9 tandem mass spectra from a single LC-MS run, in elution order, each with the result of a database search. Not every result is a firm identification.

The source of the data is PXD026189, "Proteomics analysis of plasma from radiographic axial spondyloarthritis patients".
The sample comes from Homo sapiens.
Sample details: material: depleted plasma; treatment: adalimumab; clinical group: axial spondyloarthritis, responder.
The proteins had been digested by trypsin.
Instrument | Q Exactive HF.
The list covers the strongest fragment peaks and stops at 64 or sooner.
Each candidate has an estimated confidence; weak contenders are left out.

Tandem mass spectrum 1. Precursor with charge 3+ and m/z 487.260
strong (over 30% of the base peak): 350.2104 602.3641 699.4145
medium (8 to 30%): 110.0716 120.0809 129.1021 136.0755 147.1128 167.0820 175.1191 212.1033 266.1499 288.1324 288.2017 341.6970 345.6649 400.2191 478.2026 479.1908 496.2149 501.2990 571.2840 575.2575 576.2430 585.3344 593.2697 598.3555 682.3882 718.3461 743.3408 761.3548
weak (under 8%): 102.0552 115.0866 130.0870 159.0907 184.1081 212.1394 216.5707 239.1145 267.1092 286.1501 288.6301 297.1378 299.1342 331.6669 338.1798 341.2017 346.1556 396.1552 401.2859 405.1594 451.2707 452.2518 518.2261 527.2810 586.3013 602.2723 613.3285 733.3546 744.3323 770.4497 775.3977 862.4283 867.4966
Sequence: QTHQ(+0.98)PPAPNSLIR (confidence 0.95)
Identified fragments:
175.12	y1
288.20	y2
401.29	y3
602.36	y5
699.41	y6
350.21	y6 2+
770.45	y7
867.50	y8
496.21	b4
593.27	b5
297.14	b5 2+
345.66	b6 2+
761.35	b7
585.33	y5-NH3
682.39	y6-NH3
341.20	y6-H2O 2+
341.70	y6-NH3 2+
212.10	b2-H2O
478.20	b4-H2O
479.19	b4-NH3
575.26	b5-H2O
576.24	b5-NH3
288.13	b5-H2O 2+
743.34	b7-H2O
744.33	b7-NH3
239.11	TH internal
266.15	PPA internal
267.11	HQ(+0.98) internal
299.13	PNS internal
110.07	immonium H

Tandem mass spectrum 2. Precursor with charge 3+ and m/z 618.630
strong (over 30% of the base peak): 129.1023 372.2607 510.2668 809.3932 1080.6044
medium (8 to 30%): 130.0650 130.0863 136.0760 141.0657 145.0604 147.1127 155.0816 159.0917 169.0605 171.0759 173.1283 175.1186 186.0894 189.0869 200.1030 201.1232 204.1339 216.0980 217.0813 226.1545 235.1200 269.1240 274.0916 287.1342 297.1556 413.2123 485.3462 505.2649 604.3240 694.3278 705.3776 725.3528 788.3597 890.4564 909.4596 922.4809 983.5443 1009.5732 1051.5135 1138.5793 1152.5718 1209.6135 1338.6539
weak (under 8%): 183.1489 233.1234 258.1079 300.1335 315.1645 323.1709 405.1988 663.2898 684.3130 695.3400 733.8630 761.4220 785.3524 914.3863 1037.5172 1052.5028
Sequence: SGAQATWTELPW(+15.99)PHEK (confidence 0.70); or SGAQATWTELP(+15.99)WPHEK (confidence 0.05)
Identified fragments for the first candidate:
147.11	y1
413.21	y3
510.27	y4
809.39	y6
405.20	y6 2+
922.48	y7
1051.51	y8
1152.57	y9
1338.65	y10
145.06	b2
216.10	b3
129.10	y1-H2O
130.09	y1-NH3
694.33	y5-H2O
684.31	b7-H2O
785.35	b8-H2O
914.39	b9-H2O
663.29	PW(+15.99)PHE internal
159.09	immonium W

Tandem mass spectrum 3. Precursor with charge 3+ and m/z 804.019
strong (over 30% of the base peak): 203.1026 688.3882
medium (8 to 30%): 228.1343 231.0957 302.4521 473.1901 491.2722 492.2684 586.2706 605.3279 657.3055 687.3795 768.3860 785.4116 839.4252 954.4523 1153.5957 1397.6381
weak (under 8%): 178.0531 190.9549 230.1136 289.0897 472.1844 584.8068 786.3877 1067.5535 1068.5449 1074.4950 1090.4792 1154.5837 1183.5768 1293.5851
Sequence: TQFN(+0.98)NNEYSQDLDAYNTKDK as its M+1 isotope (confidence 0.60); or TQ(+0.98)FN(+0.98)NNEYSQDLDAYNTKDK (confidence 0.05); or TQ(+0.98)FNNN(+0.98)EYSQDLDAYNTKDK (confidence 0.05); or TQ(+0.98)FNNNEYSQDLDAYNTKDK as its M+1 isotope (confidence 0.05)
Identified fragments for the first candidate:
605.33	y5
768.39	y6
839.43	y7
954.45	y8
1067.55	y9
1397.64	y12
1090.48	y18 2+
230.11	b2
1293.59	y11-NH3

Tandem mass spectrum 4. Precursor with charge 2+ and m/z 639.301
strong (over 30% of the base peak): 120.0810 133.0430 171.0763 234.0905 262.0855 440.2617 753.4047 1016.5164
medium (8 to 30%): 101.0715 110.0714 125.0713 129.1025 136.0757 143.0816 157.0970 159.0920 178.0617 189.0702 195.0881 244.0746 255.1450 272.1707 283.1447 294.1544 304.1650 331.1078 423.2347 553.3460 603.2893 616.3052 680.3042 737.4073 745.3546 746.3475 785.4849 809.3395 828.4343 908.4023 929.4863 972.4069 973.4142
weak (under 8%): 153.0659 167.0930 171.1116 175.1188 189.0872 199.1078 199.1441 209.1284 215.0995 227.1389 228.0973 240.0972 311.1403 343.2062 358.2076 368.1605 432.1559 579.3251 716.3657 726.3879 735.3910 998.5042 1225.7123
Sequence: C(+57.02)TSTGW(+31.99)IPAPR (confidence 0.85)
Identified fragments:
175.12	y1
272.17	y2
343.21	y3
440.26	y4
553.35	y5
828.43	y7
929.49	y8
1016.52	y9
262.09	b2
255.15	y2-NH3
423.23	y4-NH3
998.50	y9-H2O
244.07	b2-H2O
331.11	b3-H2O
432.16	b4-H2O
133.04	a1
234.09	a2
171.08	TS-H2O internal
189.09	TS internal
159.09	immonium W

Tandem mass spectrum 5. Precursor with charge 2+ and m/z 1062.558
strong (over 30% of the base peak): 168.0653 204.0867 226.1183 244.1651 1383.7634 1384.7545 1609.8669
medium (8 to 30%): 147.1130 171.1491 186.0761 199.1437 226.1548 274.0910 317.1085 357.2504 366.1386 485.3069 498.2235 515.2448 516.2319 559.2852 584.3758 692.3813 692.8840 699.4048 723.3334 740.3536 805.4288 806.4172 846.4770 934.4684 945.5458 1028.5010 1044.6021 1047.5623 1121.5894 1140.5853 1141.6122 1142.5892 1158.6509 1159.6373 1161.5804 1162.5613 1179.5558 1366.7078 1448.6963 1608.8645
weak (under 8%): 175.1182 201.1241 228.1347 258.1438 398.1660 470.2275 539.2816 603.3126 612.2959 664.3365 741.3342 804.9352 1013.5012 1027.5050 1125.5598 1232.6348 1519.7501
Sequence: VVN(+0.98)NSPQ(+0.98)PQNVVFDVQIPK (confidence 0.35); or VVN(+0.98)NSPQPQNVVFDVQIPK as its M+1 isotope (confidence 0.20); or VVN(+0.98)NSPQPQ(+0.98)NVVFDVQIPK (confidence 0.15); or VVNN(+0.98)SPQ(+0.98)PQNVVFDVQIPK (confidence 0.10)
Identified fragments for the first candidate:
147.11	y1
244.17	y2
357.25	y3
485.31	y4
584.38	y5
699.40	y6
846.48	y7
945.55	y8
1044.60	y9
1158.65	y10
1383.76	y12
692.38	y12 2+
1609.87	y14
805.43	y14 2+
199.14	b2
515.24	b5
612.30	b6
741.33	b7
1179.56	b11
226.15	y2-H2O
1141.61	y10-NH3
498.22	b5-NH3
723.33	b7-H2O
171.15	a2
226.12	PQ internal
228.13	VQ internal
317.11	N(+0.98)NS internal
692.88	y12 2+ iso1

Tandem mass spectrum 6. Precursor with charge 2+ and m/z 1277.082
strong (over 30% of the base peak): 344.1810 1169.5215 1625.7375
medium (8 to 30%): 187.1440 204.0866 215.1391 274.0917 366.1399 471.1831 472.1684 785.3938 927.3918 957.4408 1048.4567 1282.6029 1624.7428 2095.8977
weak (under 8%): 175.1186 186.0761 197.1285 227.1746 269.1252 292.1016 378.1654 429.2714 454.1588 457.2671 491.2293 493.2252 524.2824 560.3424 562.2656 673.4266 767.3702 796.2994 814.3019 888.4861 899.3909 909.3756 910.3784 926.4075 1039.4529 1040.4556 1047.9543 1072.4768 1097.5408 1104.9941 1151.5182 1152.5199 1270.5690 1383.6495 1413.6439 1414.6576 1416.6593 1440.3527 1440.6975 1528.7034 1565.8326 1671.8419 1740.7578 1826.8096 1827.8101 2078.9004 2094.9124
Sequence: TLEIPGNSDPN(+0.98)MIPDGDFNSYVR as its M+1 isotope (confidence 0.90)
Identified fragments:
175.12	y1
524.28	y4
785.39	y6
957.44	y8
1072.48	y9
1169.52	y10
1282.60	y11
1413.64	y12
1625.74	y14
1740.76	y15
1827.81	y16
2095.90	y19
1048.46	y19 2+
1104.99	y20 2+
215.14	b2
344.18	b3
457.27	b4
1270.57	b12
1383.65	b13
1151.52	y10-H2O
2078.90	y19-NH3
1039.45	y19-H2O 2+
197.13	b2-H2O
187.14	a2
429.27	a4
269.13	PGN internal
471.18	PGNSD internal
1152.52	y10-H2O iso1
1414.66	y12 iso1

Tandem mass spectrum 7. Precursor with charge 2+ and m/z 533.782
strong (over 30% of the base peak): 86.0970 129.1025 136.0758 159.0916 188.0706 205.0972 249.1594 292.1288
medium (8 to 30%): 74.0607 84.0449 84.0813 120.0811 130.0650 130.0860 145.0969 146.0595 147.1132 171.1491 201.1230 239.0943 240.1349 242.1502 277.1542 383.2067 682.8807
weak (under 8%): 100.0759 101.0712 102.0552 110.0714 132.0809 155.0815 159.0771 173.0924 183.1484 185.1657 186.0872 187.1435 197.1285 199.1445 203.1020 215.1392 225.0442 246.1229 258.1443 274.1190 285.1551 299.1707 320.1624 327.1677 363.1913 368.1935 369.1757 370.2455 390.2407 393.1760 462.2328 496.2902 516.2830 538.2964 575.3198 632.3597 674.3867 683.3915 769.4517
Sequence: YILQGVTSW (confidence 0.99)
Identified fragments:
205.10	y1
292.13	y2
393.18	y3
277.15	b2
390.24	b3
575.32	b5
674.39	b6
274.12	y2-H2O
249.16	a2
186.09	QG internal
201.12	VT internal
240.13	GVT-H2O internal
242.15	LQ internal
258.14	GVT internal
285.16	QGV internal
299.17	LQG internal
74.06	immonium T
84.04	immonium Q-NH3
86.10	immonium L/I
101.07	immonium Q
136.08	immonium Y
159.09	immonium W

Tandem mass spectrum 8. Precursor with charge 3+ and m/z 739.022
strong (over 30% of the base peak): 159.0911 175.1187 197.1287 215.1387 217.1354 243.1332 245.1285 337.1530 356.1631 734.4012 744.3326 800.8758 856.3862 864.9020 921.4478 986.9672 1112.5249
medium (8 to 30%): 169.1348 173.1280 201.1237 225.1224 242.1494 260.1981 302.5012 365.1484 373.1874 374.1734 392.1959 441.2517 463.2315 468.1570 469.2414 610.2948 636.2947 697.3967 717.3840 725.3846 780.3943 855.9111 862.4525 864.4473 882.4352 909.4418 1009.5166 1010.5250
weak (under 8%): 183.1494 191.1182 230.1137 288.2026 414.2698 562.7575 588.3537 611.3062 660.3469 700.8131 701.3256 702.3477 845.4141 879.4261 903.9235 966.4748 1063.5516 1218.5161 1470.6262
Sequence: ELMLQLSEFLC(+57.02)EEFRN(+0.98)R (confidence 0.95)
Identified fragments:
175.12	y1
562.76	y8 2+
636.29	y9 2+
700.81	y10 2+
744.33	y11 2+
800.88	y12 2+
864.90	y13 2+
921.45	y14 2+
986.97	y15 2+
243.13	b2
374.17	b3
1470.63	y11-NH3
856.39	y13-NH3 2+
225.12	b2-H2O
356.16	b3-H2O
469.24	b4-H2O
215.14	a2
173.13	LS-CO internal
201.12	LS internal
242.15	LQ internal
373.19	MLQ internal

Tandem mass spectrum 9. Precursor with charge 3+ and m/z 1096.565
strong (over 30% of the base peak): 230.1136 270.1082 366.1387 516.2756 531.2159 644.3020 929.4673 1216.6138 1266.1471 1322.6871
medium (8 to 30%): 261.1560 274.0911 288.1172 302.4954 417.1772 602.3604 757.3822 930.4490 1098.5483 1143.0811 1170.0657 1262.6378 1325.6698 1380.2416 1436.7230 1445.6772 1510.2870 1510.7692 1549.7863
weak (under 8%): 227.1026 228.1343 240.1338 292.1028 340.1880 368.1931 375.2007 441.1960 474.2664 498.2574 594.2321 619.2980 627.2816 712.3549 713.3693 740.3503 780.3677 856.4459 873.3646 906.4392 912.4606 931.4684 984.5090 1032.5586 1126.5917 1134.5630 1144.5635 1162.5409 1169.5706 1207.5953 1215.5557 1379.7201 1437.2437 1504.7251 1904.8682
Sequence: (+26.02)-DQFNLIVFSTEATQWRPSLVPASAENVNK (confidence 0.35)
Identified fragments:
261.16	y2
474.27	y4
929.47	y9
984.51	y18 2+
1143.08	y21 2+
1216.61	y22 2+
1266.15	y23 2+
1322.69	y24 2+
270.11	b2
417.18	b3
531.22	b4
644.30	b5
757.38	b6
856.45	b7
1134.56	y21-NH3 2+
1207.60	y22-H2O 2+
627.28	b5-NH3
228.13	NL internal
230.11	TQ internal
288.12	SAE internal
375.20	FNL internal